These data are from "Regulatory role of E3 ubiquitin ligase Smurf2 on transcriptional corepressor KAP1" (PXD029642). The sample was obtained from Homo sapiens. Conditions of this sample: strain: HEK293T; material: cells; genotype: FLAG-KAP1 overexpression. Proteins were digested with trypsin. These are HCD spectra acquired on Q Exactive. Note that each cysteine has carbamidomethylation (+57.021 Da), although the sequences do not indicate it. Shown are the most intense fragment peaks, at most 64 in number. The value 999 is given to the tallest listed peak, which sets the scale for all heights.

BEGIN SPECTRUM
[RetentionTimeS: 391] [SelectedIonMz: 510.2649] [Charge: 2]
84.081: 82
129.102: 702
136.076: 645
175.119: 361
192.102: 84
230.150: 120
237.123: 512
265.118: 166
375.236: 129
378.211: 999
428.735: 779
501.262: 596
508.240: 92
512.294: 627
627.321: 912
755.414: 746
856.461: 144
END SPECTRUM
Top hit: YTKDHTVR
Chance of being right: 0.99
Alternatives: none in contention
PTMs: none | Monoisotopic mass: 1018.5196 Da | Mass error: -4.3 ppm | Bond coverage: 6 of 7 | Protein match: Transcription intermediary factor 1-beta (TRIM28, Q13263) | Position in protein: 186-193 | Species: Homo sapiens | Stretches of unproven order: T6-V7
Assigned peaks: y1+ 175.119, y3+ 375.236, y4+ 512.294, y5+ 627.321, y6+ 755.414, y6++ 378.211, y7+ 856.461, y7++ 428.735, b2+ 265.118, b4+ 508.240, a2+ 237.123, prec-H2O++ 501.262, internal-TK 230.150, immonium K-NH3 84.081, immonium Y 136.076